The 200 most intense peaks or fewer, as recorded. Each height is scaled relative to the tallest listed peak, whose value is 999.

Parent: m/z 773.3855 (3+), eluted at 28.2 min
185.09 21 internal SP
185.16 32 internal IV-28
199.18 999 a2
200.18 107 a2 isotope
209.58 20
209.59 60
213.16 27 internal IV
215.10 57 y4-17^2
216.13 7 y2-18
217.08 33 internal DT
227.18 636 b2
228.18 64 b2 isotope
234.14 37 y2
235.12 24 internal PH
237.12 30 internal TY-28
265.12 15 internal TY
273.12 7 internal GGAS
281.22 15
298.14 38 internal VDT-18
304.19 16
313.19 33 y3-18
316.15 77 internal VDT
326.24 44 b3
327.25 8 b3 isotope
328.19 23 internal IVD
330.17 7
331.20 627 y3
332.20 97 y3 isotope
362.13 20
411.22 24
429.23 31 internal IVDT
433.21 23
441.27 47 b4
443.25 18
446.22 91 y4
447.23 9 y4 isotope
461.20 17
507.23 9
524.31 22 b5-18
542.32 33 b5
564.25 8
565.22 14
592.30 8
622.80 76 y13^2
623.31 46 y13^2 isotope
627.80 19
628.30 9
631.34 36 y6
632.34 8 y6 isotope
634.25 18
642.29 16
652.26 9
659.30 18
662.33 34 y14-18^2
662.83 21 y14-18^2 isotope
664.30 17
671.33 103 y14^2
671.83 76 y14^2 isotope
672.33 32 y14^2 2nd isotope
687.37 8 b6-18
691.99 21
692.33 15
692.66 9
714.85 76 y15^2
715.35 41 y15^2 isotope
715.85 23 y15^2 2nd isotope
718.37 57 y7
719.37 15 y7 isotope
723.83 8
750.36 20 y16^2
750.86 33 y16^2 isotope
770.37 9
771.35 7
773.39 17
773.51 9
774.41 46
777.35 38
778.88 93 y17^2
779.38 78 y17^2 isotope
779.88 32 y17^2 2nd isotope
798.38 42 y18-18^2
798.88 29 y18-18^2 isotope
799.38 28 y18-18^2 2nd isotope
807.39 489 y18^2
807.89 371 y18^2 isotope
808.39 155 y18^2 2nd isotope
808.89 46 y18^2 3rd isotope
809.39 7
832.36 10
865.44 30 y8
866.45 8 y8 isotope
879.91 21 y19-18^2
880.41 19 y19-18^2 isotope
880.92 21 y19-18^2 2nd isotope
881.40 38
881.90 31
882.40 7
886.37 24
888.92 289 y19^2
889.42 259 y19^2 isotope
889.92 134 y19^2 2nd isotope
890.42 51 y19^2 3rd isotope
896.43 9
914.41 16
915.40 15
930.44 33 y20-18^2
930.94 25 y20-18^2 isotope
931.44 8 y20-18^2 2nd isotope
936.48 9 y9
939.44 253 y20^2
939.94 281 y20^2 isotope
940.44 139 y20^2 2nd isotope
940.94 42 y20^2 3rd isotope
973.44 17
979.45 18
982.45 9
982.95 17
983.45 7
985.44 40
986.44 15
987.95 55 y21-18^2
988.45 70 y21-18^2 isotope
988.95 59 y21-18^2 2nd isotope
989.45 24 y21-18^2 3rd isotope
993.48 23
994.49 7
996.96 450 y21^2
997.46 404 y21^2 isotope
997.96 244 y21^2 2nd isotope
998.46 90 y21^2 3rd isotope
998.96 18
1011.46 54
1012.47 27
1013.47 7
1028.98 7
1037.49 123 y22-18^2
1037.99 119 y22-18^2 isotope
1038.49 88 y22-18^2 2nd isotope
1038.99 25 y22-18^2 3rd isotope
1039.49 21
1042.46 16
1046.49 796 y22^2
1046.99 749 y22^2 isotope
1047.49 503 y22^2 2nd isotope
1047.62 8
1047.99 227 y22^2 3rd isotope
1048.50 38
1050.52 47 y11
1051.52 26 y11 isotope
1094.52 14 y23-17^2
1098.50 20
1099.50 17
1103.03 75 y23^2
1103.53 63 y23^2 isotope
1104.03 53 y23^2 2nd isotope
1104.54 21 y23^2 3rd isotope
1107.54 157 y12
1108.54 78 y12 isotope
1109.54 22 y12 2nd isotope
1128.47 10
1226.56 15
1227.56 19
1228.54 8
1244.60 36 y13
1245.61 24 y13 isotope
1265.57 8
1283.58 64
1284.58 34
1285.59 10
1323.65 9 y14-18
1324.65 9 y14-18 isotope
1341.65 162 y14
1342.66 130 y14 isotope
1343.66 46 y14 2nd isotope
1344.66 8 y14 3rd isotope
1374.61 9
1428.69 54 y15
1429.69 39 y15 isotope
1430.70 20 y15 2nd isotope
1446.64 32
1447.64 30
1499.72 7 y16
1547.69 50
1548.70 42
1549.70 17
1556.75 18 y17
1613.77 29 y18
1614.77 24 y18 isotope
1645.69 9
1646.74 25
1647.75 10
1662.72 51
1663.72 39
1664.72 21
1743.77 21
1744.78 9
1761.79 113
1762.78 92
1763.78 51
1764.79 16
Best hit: IIVDTYGGASPHGGGAFSGKDPSK - secure, 99%
Mods: none; Theoretical neutral mass: 2317.1339 Da; Precursor mass error: +0.3 ppm; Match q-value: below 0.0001; From protein: S-adenosylmethionine synthase (metK, Q0KF39); Order not shown by the fragments: G19-K20, S23-K24

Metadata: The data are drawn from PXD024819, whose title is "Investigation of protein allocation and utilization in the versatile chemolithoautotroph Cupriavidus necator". The sample was obtained from Cupriavidus necator H16. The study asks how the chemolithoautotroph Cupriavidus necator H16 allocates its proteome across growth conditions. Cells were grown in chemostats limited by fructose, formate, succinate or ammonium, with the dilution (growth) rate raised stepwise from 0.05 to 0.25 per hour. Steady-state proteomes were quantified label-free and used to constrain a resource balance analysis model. The sample: strain: H16 (DSM 428); genome: GCA_000009285.2; material: whole cells; setting: chemostat steady state; medium: minimal medium, ammonium limitation (fructose carbon source); dilution rate: 0.20 per hour. Proteolytic enzyme: trypsin. Instrument used: Q Exactive HF. Fragmentation used: HCD.